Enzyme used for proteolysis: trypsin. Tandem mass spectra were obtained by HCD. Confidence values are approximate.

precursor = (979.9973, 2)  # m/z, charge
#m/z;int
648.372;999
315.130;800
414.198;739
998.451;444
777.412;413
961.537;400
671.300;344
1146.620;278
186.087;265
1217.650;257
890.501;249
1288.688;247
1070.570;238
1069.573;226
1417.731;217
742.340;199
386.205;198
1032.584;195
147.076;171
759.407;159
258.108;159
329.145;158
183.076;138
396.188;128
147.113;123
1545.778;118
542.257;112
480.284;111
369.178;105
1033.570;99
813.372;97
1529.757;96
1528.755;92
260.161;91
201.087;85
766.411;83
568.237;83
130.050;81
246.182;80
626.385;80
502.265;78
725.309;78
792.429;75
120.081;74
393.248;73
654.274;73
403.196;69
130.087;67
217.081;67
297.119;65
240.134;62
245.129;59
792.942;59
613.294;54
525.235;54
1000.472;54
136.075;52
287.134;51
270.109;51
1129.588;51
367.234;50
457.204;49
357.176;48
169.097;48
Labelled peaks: 120.081 = Imm-F, 130.050 = b1, 130.087 = y1-NH3, 147.113 = y1, 169.097 = int. PA, 183.076 = b2-H2O, 186.087 = int. AN, 201.087 = b2, 246.182 = y2, 258.108 = int. QE, 287.134 = a3, 297.119 = b3-H2O, 315.130 = b3, 329.145 = int. QEA, 357.176 = int. VQE, 386.205 = a4, 393.248 = y3, 396.188 = b4-H2O, 403.196 = int. PASF, 414.198 = b4, 480.284 = y4, 502.265 = int. PASFV, 525.235 = b5-NH3, 542.257 = b5, 648.372 = y6, 654.274 = b6-NH3, 671.300 = b6, 725.309 = b7-NH3, 742.340 = b7, 759.407 = y7-H2O, 777.412 = y7, 813.372 = b8, 890.501 = y8, 961.537 = y9, 998.451 = b10, 1032.584 = y10, 1129.588 = y11-NH3, 1146.620 = y11, 1217.650 = y12, 1288.688 = y13, 1417.731 = y14, 1528.755 = y15-NH3, 1529.757 = y15-NH3 M+1, 1545.778 = y15
Ranked matches:
#1 [Acetyl]-SANVQEAANAAIEPASFVK (confidence 0.99)
Calculated mass: 1957.9745 Da; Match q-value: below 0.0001; Observed mass: 1957.980 Da